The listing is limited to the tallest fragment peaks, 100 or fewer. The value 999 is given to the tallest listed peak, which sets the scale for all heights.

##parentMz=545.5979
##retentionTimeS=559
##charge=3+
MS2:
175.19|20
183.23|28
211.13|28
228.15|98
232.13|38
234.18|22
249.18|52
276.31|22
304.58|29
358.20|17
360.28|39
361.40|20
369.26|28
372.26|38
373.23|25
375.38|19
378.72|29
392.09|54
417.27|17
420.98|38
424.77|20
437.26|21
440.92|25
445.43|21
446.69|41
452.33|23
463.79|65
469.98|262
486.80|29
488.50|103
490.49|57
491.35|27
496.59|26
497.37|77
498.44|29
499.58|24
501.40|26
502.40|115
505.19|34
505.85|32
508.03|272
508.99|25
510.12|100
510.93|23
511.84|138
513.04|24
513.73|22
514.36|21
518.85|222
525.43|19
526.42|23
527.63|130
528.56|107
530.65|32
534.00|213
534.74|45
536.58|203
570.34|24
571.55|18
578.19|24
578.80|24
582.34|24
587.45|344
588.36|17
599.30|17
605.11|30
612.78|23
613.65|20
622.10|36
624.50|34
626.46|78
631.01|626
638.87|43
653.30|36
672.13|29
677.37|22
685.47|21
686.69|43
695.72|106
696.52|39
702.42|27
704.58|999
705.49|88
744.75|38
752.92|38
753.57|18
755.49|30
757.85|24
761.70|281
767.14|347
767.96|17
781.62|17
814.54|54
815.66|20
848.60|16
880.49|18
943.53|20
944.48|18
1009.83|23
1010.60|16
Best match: LNFSHGSHEEHKGR
How sure: 0.99
Bond coverage: 10 of 13
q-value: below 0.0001
Protein: Pyruvate kinase (pyk, Q99TG5)
Organism: Staphylococcus aureus
Measured neutral mass: 1633.772 Da
Assigned peaks: b2+ (228.15), y2+ (232.13), y3+ (360.28), y12+++ (469.98), y4+ (497.37), y4+ isotope (498.44), y13+++ (508.03), y9-H2O++ or y9-NH3++ (510.12), y9++ (518.85), y10++ (587.45), y5+ (626.46), y11++ (631.01), y12-H2O++ or y12-NH3++ (695.72), y12++ (704.58), y6+ (755.49), y13++ (761.70), b8+ (880.49)

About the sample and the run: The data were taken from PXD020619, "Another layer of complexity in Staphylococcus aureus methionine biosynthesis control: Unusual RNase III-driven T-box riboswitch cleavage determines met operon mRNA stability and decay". The sample was taken from Staphylococcus aureus subsp. aureus str. Newman. Experimental condition: strain: Newman; material: cells; medium: chemically defined medium without methionine; treatment: methionine addition after methionine deprivation; dose: 10 mM methionine; time: 240 min after methionine addition; method: Orbitrap Elite, label-free. Proteolysis was carried out with trypsin. MS/MS fragmentation: CID. Fragment m/z values are accurate only to about 0.5.